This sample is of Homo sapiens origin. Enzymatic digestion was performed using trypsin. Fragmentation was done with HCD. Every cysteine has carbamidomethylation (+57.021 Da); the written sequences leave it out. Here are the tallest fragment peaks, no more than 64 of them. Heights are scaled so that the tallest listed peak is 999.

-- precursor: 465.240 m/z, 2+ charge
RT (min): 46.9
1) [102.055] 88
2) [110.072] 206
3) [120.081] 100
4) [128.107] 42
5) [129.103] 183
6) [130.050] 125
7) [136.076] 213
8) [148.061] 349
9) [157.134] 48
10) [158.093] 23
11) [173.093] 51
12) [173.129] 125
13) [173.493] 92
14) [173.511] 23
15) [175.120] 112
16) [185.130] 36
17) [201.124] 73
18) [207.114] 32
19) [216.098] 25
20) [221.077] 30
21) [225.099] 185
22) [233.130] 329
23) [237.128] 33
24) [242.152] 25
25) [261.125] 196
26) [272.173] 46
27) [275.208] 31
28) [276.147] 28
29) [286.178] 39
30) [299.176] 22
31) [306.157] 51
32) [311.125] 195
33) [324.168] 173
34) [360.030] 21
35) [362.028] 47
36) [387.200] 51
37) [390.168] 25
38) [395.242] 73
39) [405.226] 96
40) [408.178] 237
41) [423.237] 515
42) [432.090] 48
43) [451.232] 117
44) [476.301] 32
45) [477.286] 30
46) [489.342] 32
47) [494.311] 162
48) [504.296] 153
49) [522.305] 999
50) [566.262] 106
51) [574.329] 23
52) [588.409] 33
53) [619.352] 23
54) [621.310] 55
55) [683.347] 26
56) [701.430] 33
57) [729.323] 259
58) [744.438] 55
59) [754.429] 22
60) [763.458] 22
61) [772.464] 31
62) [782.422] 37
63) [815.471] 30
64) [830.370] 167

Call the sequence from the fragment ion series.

At charge 2+, a precursor m/z of 465.240 gives a neutral mass of 928.465 Da.

With water plus a proton (19.018) as the starting point, the y ladder from the C-terminus reads:
y1 148.061: +129.043 = E
y2 311.125: +163.064 = Y
y3 408.178: +97.053 = P
MH+ - last y ion: 521.29 = an unassigned stretch

Take a proton (1.007) as the start and read the b series from the N-terminus:
b2 225.099: +224.092 = maybe H + S; order not shown
b3 324.168: +99.069 = V
b4 423.237: +99.069 = V
b5 522.305: +99.068 = V
b7 782.422: +260.117 = maybe L/I + M(+15.99), or P + Y; order not shown
Step from the last b ion to MH+ less water: 129.04 = E

The steps fix <gap 224.092>VVVPYE, where a mass stands for residues that they leave open.

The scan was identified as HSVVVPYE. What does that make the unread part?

HS weighs 224.091, for the gap of 224.092.
The peptide's calculated mass is 928.465 Da.

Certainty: 0.99
Identified fragments: 102.06 [E immonium] | 110.07 [H immonium] | 130.05 [y1-H2O] | 136.08 [Y immonium] | 148.06 [y1] | 225.10 [b2] | 233.13 [internal PY-CO] | 261.13 [internal PY] | 286.18 [internal SVV] | 306.16 [b3-H2O] | 311.13 [y2] | 324.17 [b3] | 390.17 [y3-H2O] | 395.24 [a4] | 405.23 [b4-H2O] | 408.18 [y3] | 423.24 [b4] | 494.31 [a5] | 504.30 [b5-H2O] | 522.31 [b5] | 754.43 [a7] | 782.42 [b7]